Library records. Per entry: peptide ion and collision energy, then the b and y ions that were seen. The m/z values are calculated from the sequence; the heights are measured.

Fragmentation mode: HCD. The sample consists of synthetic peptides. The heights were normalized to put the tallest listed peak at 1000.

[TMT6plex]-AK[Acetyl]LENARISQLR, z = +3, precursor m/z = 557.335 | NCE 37
  m=175.119 i=1000 y(1)
  m=236.160 i=220 b(2)++
  m=288.203 i=100 y(2)
  m=292.702 i=30 b(3)++
  m=301.207 i=200 b(1)
  m=357.223 i=60 b(4)++
  m=386.743 i=40 y(6)++
  m=414.245 i=70 b(5)++
  m=416.262 i=80 y(3)
  m=422.262 i=90 y(7)++
  m=449.763 i=90 b(6)++
  m=471.313 i=880 b(2)
  m=479.283 i=450 y(8)++
  m=503.294 i=600 y(4)
  m=527.814 i=270 b(7)++
  m=584.397 i=490 b(3)
  m=600.346 i=120 y(10)++
  m=616.378 i=560 y(5)
  m=627.872 i=200 b(9)++
  m=691.901 i=590 b(10)++
  m=713.440 i=410 b(4)
  m=748.443 i=270 b(11)++
  m=827.482 i=290 b(5)
  m=898.520 i=100 b(6)

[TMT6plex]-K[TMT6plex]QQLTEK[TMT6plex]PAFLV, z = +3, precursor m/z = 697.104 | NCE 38
  m=118.086 i=51 y(1)
  m=231.170 i=254 y(2)
  m=294.218 i=186 b(1)++
  m=358.247 i=305 b(2)++
  m=378.239 i=34 y(3)
  m=422.276 i=1000 b(3)++
  m=478.818 i=441 b(4)++
  m=529.342 i=305 b(5)++
  m=546.329 i=254 y(5)
  m=587.428 i=203 b(1)
  m=593.863 i=509 b(6)++
  m=715.487 i=119 b(2)
  m=772.492 i=526 b(7)++
  m=821.019 i=68 b(8)++
  m=843.545 i=136 b(3)
  m=856.537 i=169 b(9)++
  m=903.586 i=203 y(6)
  m=930.072 i=153 b(10)++
  m=956.629 i=85 b(4)
  m=1032.629 i=102 y(7)
  m=1057.677 i=102 b(5)
  m=1133.677 i=203 y(8)
  m=1186.720 i=220 b(6)
  m=1246.761 i=68 y(9)
  m=1374.819 i=51 y(10)

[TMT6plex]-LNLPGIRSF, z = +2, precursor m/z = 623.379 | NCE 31
  m=166.086 i=90 y(1)
  m=253.118 i=220 y(2)
  m=343.254 i=440 b(1)
  m=409.219 i=60 y(3)
  m=457.297 i=570 b(2)
  m=497.324 i=1000 b(7)++
  m=522.303 i=20 y(4)
  m=540.840 i=320 b(8)++
  m=570.381 i=1000 b(3)
  m=579.325 i=50 y(5)
  m=667.434 i=30 b(4)
  m=676.378 i=800 y(6)
  m=724.456 i=450 b(5)
  m=789.462 i=220 y(7)
  m=837.540 i=310 b(6)
  m=903.505 i=580 y(8)

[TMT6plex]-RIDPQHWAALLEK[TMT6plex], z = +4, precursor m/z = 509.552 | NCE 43
  m=193.639 i=50 b(1)++
  m=250.181 i=10 b(2)++
  m=253.163 i=10 y(2)++
  m=307.695 i=1000 b(3)++
  m=326.189 i=20 b(6)+++
  m=356.221 i=20 b(4)++
  m=376.276 i=680 y(1)
  m=386.271 i=90 b(1)
  m=388.215 i=90 b(7)+++
  m=411.895 i=90 b(8)+++
  m=420.250 i=420 b(5)++
  m=488.780 i=960 b(6)++
  m=499.355 i=30 b(2)
  m=505.318 i=700 y(2)
  m=581.820 i=150 b(7)++
  m=614.382 i=750 b(3)
  m=617.338 i=210 b(8)++
  m=618.402 i=350 y(3)
  m=652.857 i=80 b(9)++
  m=711.435 i=30 b(4)
  m=731.486 i=80 y(4)
  m=802.524 i=60 y(5)
  m=839.494 i=380 b(5)
  m=873.561 i=20 y(6)
  m=976.553 i=90 b(6)

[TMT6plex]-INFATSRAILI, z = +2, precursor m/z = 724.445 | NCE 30
  m=132.102 i=10 y(1)
  m=245.186 i=217 y(2)
  m=343.254 i=577 b(1)
  m=429.307 i=21 y(4)
  m=457.297 i=186 b(2)
  m=496.300 i=31 y(9)++
  m=510.295 i=392 b(7)++
  m=545.814 i=155 b(8)++
  m=585.408 i=21 y(5)
  m=602.356 i=639 b(9)++
  m=604.366 i=124 b(3)
  m=658.898 i=1000 b(10)++
  m=675.403 i=144 b(4)
  m=773.488 i=72 y(7)
  m=776.450 i=103 b(5)
  m=844.525 i=103 y(8)
  m=863.482 i=31 b(6)
  m=991.594 i=72 y(9)
  m=1105.636 i=320 y(10)
  m=1203.705 i=21 b(9)

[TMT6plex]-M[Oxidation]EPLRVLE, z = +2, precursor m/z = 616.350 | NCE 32
  m=148.060 i=160 y(1)
  m=261.145 i=360 y(2)
  m=360.213 i=40 y(3)
  m=363.729 i=10 y(6)++
  m=377.206 i=180 b(1)
  m=436.747 i=520 b(5)++
  m=486.281 i=310 b(6)++
  m=506.248 i=480 b(2)
  m=516.314 i=70 y(4)
  m=542.823 i=710 b(7)++
  m=603.301 i=50 b(3)
  m=629.398 i=10 y(5)
  m=716.385 i=90 b(4)
  m=726.451 i=1000 y(6)
  m=971.555 i=20 b(6)

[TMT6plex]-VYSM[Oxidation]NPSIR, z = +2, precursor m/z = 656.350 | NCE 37
  m=175.119 i=1000 y(1)
  m=329.239 i=875 b(1)
  m=472.288 i=250 y(4)
  m=492.302 i=375 b(2)
  m=579.334 i=250 b(3)
  m=586.331 i=250 y(5)
  m=726.369 i=125 b(4)
  m=840.412 i=250 b(5)
  m=983.461 i=125 y(8)

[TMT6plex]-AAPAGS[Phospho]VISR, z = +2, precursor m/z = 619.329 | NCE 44
  m=175.119 i=1000 y(1)
  m=262.151 i=140 y(2)
  m=301.207 i=820 b(1)
  m=372.244 i=670 b(2)
  m=375.235 i=60 y(3)
  m=469.297 i=60 b(3)
  m=474.303 i=90 y(4)
  m=540.334 i=280 b(4)
  m=597.356 i=110 b(5)

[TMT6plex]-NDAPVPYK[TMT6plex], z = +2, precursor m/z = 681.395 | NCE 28
  m=344.213 i=120 b(1)
  m=376.276 i=230 y(1)
  m=459.240 i=990 b(2)
  m=530.277 i=580 b(3)
  m=539.339 i=30 y(2)
  m=627.330 i=90 b(4)
  m=636.392 i=1000 y(3)
  m=726.398 i=530 b(5)
  m=735.460 i=50 y(4)
  m=832.513 i=450 y(5)
  m=903.550 i=420 y(6)
  m=986.514 i=60 b(7)
  m=1018.577 i=70 y(7)

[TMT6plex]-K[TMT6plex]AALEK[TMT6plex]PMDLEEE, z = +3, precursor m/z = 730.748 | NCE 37
  m=148.060 i=500 y(1)
  m=277.103 i=83 y(2)
  m=294.218 i=333 b(1)++
  m=329.736 i=375 b(2)++
  m=365.255 i=791 b(3)++
  m=421.797 i=292 b(4)++
  m=486.318 i=583 b(5)++
  m=587.428 i=292 b(1)
  m=658.465 i=167 b(2)
  m=664.947 i=917 b(6)++
  m=729.502 i=250 b(3)
  m=778.994 i=125 b(8)++
  m=836.507 i=1000 b(9)++
  m=842.586 i=167 b(4)
  m=862.350 i=125 y(7)
  m=893.049 i=167 b(10)++
  m=957.570 i=208 b(11)++
  m=971.629 i=375 b(5)
  m=1219.608 i=42 y(8)

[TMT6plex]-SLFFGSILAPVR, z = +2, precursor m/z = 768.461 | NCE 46
  m=175.119 i=760 y(1)
  m=274.187 i=30 y(2)
  m=317.202 i=1000 b(1)
  m=371.240 i=350 y(3)
  m=430.286 i=640 b(2)
  m=442.277 i=210 y(4)
  m=555.361 i=100 y(5)
  m=577.355 i=640 b(3)
  m=668.445 i=50 y(6)
  m=724.423 i=230 b(4)
  m=755.477 i=40 y(7)
  m=781.445 i=420 b(5)
  m=812.499 i=140 y(8)
  m=868.477 i=640 b(6)
  m=959.567 i=130 y(9)
  m=981.561 i=120 b(7)
  m=1094.645 i=30 b(8)
  m=1106.636 i=90 y(10)
  m=1219.720 i=40 y(11)

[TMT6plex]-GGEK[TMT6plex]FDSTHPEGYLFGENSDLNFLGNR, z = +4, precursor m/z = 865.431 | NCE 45
  m=175.119 i=430 y(1)
  m=287.192 i=70 b(1)
  m=289.162 i=40 y(2)
  m=344.213 i=30 b(2)
  m=346.183 i=200 y(3)
  m=415.760 i=90 b(4)++
  m=459.267 i=170 y(4)
  m=473.256 i=210 b(3)
  m=489.295 i=50 b(5)++
  m=546.808 i=1000 b(6)++
  m=548.619 i=110 b(11)+++
  m=567.626 i=130 b(12)+++
  m=590.324 i=360 b(7)++
  m=606.336 i=170 y(5)
  m=621.981 i=30 b(13)+++
  m=640.848 i=820 b(8)++
  m=709.377 i=550 b(9)++
  m=720.379 i=190 y(6)
  m=822.425 i=70 b(11)++
  m=830.514 i=50 b(4)
  m=833.463 i=370 y(7)
  m=850.936 i=60 b(12)++
  m=932.468 i=50 b(13)++
  m=948.490 i=110 y(8)
  m=977.582 i=30 b(5)
  m=1035.522 i=110 y(9)
  m=1092.609 i=160 b(6)
  m=1149.565 i=100 y(10)
  m=1179.641 i=70 b(7)
  m=1278.607 i=30 y(11)
  m=1280.689 i=90 b(8)
  m=1335.629 i=100 y(12)
  m=1417.748 i=30 b(9)
  m=1482.697 i=70 y(13)

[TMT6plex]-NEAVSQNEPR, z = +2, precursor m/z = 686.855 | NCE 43
  m=175.119 i=270 y(1)
  m=272.172 i=1000 y(2)
  m=344.213 i=150 b(1)
  m=401.214 i=20 y(3)
  m=473.256 i=300 b(2)
  m=515.257 i=20 y(4)
  m=544.293 i=410 b(3)
  m=643.361 i=290 b(4)
  m=730.393 i=160 b(5)
  m=829.416 i=40 y(7)
  m=858.452 i=100 b(6)
  m=900.453 i=110 y(8)
  m=972.495 i=90 b(7)
  m=1029.496 i=40 y(9)
  m=1101.537 i=50 b(8)